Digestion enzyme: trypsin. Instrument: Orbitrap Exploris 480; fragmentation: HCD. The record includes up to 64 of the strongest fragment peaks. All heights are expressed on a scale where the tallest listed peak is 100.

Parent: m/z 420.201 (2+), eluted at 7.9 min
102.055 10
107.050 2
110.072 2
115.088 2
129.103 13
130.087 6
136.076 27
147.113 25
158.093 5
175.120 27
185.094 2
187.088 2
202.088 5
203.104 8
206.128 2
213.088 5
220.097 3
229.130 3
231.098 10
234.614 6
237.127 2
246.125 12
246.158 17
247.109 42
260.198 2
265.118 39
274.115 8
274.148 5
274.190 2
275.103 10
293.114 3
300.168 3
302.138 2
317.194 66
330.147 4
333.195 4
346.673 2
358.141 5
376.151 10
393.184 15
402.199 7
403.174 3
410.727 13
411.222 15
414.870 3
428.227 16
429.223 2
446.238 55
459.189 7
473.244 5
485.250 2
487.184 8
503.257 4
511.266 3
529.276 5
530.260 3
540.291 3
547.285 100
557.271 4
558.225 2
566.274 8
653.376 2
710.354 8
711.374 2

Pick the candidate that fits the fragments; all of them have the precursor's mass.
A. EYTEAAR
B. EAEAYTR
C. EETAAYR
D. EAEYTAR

A, EYTEAAR. Compare the matched b and y ions: 8 for A, 2 for B, 2 for C and 3 for D.

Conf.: secure
Ion assignments: y1 +R (175.12), y2 +A (246.16), y3 +A (317.19), y4 +E (446.24), y5 +T (547.29), y5++ (274.15), y6 +Y (710.35), b2 +EY (293.11), y1-NH3 (158.09), y2-NH3 (229.13), y3-NH3 (300.17), y4-H2O (428.23), y5-H2O (529.28), y5-NH3 (530.26), y6-H2O++ (346.67), b2-H2O (275.10), b3-H2O (376.15), a1 (102.06), a2 (265.12), int TE-CO (203.10), int TE-H2O (213.09), int TE (231.10), int TEA (302.14), immonium Y (136.08)